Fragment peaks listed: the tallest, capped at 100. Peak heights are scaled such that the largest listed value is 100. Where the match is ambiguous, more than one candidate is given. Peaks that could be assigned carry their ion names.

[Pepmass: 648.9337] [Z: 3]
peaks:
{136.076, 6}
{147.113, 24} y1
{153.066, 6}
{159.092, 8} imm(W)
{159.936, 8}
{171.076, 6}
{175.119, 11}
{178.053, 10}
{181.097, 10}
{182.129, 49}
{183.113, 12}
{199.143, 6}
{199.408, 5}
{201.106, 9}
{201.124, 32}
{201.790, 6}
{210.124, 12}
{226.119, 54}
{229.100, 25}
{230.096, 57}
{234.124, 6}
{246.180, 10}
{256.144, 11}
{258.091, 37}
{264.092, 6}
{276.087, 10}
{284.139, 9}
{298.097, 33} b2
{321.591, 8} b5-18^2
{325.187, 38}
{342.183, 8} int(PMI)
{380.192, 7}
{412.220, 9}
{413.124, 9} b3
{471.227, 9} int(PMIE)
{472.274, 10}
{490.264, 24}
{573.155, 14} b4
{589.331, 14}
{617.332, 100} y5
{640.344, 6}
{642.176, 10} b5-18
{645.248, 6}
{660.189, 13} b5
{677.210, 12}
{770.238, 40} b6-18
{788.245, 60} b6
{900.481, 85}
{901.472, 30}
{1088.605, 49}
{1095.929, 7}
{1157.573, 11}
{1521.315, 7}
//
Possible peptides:
#1 C[Carbamidomethyl]HDC[Carbamidomethyl]SQPC[Carbamidomethyl]PWPMIEK: near certain
Chemical formula: C81H121N23O25S4
Share of listed intensity explained: 31%
From protein: Tumor necrosis factor receptor superfamily member 21 (TNFRSF21, O75509)
Taxon: Homo sapiens

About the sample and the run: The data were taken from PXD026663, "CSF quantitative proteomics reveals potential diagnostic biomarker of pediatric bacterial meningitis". The analysed material came from Homo sapiens. Protease: trypsin. MS/MS acquired on Q Exactive. Peaks come from MaxQuant's processed lists, in which most multiply charged fragments are given as 1+.